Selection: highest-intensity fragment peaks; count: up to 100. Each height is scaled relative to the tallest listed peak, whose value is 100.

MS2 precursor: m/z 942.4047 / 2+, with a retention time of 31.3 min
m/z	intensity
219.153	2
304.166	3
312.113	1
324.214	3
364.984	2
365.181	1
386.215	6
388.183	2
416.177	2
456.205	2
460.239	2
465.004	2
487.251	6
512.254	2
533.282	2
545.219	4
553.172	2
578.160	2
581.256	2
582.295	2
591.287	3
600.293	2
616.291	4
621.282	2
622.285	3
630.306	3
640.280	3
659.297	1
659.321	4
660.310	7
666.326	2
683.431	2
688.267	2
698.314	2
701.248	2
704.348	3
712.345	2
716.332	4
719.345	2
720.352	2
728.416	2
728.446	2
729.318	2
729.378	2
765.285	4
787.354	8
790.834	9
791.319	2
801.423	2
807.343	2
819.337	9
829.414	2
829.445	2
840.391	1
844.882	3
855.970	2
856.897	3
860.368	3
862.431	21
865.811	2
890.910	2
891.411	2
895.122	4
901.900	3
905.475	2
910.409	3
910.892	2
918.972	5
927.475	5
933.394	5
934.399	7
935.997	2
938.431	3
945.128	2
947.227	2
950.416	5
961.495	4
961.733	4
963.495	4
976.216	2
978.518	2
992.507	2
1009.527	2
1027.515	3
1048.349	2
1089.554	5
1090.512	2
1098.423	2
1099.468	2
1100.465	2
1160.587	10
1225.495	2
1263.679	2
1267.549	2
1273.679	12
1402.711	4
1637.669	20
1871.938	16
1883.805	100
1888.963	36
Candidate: FVGPEEGAM[Oxidation]AC[Carbamidomethyl]GEFGPGR [high]
Modifications: oxidation on M9 and carbamidomethylation on C11
Calculated mass: 1882.7978 Da
Precursor error: -1.6 ppm
Explained intensity: 37%
Backbone bonds with an ion: 7 of 17
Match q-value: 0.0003
Measured neutral mass: 1882.795 Da
Assigned peaks:
- y4, 386.215
- y5, 533.282
- y7, 719.345
- y9, 950.416
- y15 2+, 790.834
- y16, 1637.669
- y16 2+, 819.337
- b3, 304.166
- b6, 659.297
- b9, 934.399
- b5-H2O, 512.254
- b7-H2O, 698.314
- precursor-CH4SO 2+, 910.409
- precursor-H2O 2+, 933.394
- precursor, 1883.805

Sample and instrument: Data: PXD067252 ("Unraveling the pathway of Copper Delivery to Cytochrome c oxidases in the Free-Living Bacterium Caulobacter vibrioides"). Species sampled: Caulobacter vibrioides NA1000. The sample: strain: NA1000; material: whole cells. Protease: trypsin. Spectrometer: timsTOF Pro.